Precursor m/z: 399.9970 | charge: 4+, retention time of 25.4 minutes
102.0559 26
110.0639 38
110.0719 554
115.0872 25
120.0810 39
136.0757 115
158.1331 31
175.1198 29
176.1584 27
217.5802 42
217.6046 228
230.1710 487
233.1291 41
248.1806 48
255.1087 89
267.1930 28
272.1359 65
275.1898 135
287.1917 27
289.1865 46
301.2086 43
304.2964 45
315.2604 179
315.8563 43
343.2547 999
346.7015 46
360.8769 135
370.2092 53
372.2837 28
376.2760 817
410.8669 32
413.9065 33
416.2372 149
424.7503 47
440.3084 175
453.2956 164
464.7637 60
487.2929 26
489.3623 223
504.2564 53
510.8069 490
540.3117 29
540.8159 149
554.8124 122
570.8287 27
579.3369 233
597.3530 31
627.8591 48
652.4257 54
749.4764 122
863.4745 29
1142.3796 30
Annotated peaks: [(110.07, "imm H"), (136.08, "imm Y"), (230.17, "whole tag"), (272.14, "int. DR"), (289.19, "b_3^2+"), (315.26, "a_1"), (315.86, "b_6^3+"), (343.25, "b_1"), (346.70, "b_4^2+"), (370.21, "b_7^3+"), (376.28, "y_1"), (416.24, "b_5-NH3^2+"), (424.75, "b_5^2+"), (440.31, "b_2"), (453.30, "y_5^2+"), (464.76, "b_6-NH3^2+"), (489.36, "y_2"), (510.81, "y_6^2+"), (554.81, "b_7^2+"), (570.83, "y_7-NH3^2+"), (579.34, "y_7^2+"), (627.86, "y_8^2+"), (652.43, "y_3"), (749.48, "y_4")]
ID: [TMT6plex]-LPHDRPYLK[TMT6plex]
Est. probability: 0.99
PTMs: a TMT 6/10/11-plex tag on the N-terminus and a TMT 6/10/11-plex tag on K9
Formula: C69[13C]8H123N17[15N]2O17
Monoisotopic mass: 1595.9553 Da
Precursor error: +2.2 ppm
Matched intensity: 78%
Backbone bonds with an ion: 8 of 8
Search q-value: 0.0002
Protein match: Ufm1-specific protease 2 (Ufsp2, Q5XIB4)
Location: 228-236
Organism: Rattus norvegicus
Neutral mass: 1595.959 Da
Order taken from the database: none

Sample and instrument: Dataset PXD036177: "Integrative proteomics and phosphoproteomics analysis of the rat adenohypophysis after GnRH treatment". The sample is from Rattus norvegicus. The sample: material: adenohypophysis; multiplexed conditions: negative control and GnRH (gonadorelin) treated. Enzymatic digestion was performed using trypsin. Spectra were recorded on Q Exactive HF using HCD fragmentation.